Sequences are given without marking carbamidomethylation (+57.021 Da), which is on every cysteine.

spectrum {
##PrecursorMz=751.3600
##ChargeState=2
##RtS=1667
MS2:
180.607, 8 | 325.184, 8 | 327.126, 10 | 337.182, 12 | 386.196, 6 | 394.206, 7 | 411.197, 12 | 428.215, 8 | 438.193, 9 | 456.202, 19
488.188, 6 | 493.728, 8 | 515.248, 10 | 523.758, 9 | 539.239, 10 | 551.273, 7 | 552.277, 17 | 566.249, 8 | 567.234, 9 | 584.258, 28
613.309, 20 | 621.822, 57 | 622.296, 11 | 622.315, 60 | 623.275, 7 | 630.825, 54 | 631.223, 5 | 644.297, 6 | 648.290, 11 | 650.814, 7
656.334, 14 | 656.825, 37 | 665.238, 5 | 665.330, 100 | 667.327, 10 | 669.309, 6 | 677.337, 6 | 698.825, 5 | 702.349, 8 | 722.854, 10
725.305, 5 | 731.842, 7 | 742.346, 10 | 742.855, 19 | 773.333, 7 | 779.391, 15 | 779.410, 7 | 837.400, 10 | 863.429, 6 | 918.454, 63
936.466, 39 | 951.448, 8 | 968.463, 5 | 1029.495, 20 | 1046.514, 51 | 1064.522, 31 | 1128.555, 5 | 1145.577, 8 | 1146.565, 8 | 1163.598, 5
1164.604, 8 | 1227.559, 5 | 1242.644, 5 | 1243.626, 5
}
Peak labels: no assignments
ID: no peptide assigned
Neutral mass: 1500.705 Da

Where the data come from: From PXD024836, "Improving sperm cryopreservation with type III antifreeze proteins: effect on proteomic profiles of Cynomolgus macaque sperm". The sample: organism: Macaca fascicularis; material: sperm. The proteins underwent trypsin digestion. Instrument: timsTOF Pro.